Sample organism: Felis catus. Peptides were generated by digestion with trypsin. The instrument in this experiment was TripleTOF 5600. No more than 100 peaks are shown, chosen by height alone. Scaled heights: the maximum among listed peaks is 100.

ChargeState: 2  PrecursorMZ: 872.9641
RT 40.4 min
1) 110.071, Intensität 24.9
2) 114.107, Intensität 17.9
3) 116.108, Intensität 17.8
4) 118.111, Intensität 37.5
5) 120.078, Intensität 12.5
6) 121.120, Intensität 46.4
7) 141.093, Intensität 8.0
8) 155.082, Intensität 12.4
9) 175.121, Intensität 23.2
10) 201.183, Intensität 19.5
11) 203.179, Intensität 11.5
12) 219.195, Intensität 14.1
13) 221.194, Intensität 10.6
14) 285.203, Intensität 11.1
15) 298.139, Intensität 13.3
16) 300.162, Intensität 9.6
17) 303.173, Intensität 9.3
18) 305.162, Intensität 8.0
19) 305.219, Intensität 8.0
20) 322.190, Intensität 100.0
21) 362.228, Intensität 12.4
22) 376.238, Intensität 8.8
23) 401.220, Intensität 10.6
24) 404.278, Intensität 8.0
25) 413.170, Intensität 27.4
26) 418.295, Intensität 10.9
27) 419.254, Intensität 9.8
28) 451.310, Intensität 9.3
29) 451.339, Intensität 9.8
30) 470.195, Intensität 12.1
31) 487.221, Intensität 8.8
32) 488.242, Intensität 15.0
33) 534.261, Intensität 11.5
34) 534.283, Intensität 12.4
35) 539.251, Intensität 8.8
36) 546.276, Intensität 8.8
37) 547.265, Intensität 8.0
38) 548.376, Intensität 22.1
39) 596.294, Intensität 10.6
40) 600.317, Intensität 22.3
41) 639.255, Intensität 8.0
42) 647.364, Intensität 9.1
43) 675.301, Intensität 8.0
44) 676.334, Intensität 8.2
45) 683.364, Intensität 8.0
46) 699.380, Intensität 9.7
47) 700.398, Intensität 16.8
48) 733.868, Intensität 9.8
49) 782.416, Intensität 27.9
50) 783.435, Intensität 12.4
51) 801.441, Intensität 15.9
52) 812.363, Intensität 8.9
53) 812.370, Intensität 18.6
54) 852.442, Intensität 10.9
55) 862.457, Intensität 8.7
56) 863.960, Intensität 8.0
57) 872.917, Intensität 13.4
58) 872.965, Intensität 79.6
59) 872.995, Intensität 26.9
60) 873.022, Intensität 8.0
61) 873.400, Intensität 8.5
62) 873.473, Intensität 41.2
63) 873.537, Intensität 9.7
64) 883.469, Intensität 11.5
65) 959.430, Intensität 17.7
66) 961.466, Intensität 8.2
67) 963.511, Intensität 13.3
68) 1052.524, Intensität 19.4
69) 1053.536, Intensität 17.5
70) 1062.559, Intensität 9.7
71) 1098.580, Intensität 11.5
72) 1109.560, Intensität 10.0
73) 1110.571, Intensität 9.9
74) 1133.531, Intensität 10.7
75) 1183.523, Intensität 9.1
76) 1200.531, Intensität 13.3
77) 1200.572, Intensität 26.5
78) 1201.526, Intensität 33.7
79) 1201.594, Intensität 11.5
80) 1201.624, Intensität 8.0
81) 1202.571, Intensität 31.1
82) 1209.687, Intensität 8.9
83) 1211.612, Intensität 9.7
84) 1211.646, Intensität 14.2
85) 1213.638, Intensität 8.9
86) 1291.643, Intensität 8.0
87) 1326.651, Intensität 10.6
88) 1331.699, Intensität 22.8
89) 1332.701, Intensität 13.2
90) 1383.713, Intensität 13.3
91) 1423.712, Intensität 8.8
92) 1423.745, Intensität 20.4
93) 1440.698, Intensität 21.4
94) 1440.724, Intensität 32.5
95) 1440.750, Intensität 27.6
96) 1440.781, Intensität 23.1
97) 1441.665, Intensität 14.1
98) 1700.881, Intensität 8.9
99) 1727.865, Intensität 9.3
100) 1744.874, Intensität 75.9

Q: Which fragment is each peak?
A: reporter (114.11) | reporter (116.11) | reporter (118.11) | reporter (121.12) | y1 (175.12) | y2-NH3 (305.16) | y2 (322.19) | b1 (362.23) | b2 (419.25) | b3 (534.28) | b4 (647.36) | y5 (683.36) | y6 (782.42) | b6 (862.46) | prec-H2O^2+ (863.96) | prec^2+ (872.97) | y7 (883.47) | b7 (963.51) | b8 (1062.56) | y9 (1098.58) | y10 (1211.65) | y11 (1326.65) | y12 (1383.71) | b11 (1423.75)

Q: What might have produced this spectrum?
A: {"[iTRAQ8plex]-GGDLTNTVFVDFR": "high"}

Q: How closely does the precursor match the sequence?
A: The m/z calculates to 872.9622, so the error is +2.2 ppm.

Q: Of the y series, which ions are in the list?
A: y1, y2, y5, y6, y7, y9, y10, y11 and y12.